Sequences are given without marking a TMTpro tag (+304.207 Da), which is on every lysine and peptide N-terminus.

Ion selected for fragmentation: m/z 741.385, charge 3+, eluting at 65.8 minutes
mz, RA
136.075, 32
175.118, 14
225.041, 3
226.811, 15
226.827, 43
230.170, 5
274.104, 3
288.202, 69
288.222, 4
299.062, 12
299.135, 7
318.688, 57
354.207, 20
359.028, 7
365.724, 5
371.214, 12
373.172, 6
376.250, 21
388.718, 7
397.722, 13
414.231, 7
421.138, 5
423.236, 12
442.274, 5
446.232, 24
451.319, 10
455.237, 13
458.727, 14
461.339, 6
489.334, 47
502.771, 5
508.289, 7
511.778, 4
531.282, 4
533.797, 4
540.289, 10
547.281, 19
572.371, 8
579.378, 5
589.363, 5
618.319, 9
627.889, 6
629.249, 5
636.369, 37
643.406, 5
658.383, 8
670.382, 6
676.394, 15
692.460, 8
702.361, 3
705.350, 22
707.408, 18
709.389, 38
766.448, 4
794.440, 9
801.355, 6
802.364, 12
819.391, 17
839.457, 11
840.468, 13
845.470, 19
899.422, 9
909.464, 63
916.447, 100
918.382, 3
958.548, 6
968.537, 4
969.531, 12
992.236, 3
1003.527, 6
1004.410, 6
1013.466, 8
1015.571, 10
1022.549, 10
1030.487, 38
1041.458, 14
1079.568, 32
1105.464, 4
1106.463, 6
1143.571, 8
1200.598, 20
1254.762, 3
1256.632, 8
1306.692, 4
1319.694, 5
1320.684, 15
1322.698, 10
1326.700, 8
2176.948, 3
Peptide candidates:
- AIM[+15.9949]ASDLGLNPNSAGSDIR	firm
Mods: oxidation on M3
Molecular formula: C86[13C]7H157N25[15N]2O33S
Monoisotopic mass: 2221.1333 Da
Intensity explained: 54%
Backbone bonds with an ion: 16 of 18
Order not fixed by the main ion series: G15-D17
Peak assignments: 916.447 = y9, 288.202 = y2, 909.464 = b6, 489.334 = b2, 1030.487 = y10, 636.369 = b3, 1079.568 = b8, 705.350 = y7, 376.250 = b1, 1200.598 = y12, 845.470 = b6-64, 547.281 = y5, 707.408 = b4, 819.391 = y8, 175.118 = y1, 458.727 = y9(2+), 802.364 = y8-17, 1015.571 = b8-64, 1022.549 = b7, 618.319 = y6, 899.422 = y9-17, 794.440 = b5, 572.371 = b3-64, 1143.571 = y11, 1013.466 = y10-17, 299.135 = int PNS, 373.172 = int SDLG, 461.339 = a2, 958.548 = b7-64, 421.138 = int M[+15.9949]ASD, 643.406 = b4-64, 1306.692 = b10, 766.448 = a5, 274.104 = int ASD
Further peaks fit a co-eluting peptide: HDLAVEPPAPTVLQK (3+, m/z 741.77): 451.319 = y1, 579.378 = y2, 670.382 = b3, 692.460 = y3, 969.531 = b6, 1254.762 = y9

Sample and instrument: Digested with trypsin. Data were collected on Orbitrap Fusion Lumos.